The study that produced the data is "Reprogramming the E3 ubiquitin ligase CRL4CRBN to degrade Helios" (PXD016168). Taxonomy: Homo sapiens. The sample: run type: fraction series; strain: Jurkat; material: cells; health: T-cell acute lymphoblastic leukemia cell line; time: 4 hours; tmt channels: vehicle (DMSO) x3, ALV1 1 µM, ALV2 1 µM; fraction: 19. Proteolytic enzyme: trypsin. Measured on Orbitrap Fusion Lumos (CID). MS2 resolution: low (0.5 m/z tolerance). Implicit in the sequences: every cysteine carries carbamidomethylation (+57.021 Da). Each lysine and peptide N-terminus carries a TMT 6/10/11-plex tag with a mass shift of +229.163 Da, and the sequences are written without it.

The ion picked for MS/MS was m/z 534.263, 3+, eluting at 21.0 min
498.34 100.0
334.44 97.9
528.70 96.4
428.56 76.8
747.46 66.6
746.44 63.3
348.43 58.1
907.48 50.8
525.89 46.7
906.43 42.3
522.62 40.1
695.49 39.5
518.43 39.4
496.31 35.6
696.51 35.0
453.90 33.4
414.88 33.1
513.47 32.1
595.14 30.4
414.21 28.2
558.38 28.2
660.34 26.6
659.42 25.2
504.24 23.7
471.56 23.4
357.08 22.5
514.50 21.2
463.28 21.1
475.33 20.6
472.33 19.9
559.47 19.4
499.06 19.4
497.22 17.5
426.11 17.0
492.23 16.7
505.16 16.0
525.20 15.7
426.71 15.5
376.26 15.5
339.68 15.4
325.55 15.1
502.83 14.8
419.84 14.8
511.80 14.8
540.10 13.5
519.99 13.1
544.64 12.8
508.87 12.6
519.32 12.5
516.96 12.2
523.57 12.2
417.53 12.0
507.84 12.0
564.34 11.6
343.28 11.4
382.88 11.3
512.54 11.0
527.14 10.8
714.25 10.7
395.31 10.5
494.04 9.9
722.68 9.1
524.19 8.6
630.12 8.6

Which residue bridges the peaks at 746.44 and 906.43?
Peak-to-peak difference 159.99; matches cysteine (C) with carbamidomethylation, residue mass 160.03.

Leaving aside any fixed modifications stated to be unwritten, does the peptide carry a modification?
No, nothing to report.

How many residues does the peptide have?
Residue count: 11.

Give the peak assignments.
- 395.31: y3 +YGR
- 496.31: y4 +T
- 659.42: y5 +Y
- 746.44: y6 +S
- 906.43: y7 +C
- 453.90: y7^2
- 522.62: y8^2 +H
- 630.12: y10^2 +QS
- 343.28: b1 +I
- 558.38: b3 +QS
- 695.49: b4 +H
- 348.43: b4^2
- 428.56: b5^2 +C
- 528.70: precursor-H2O^3

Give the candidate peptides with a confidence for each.
IQSHCSYTYGR (high)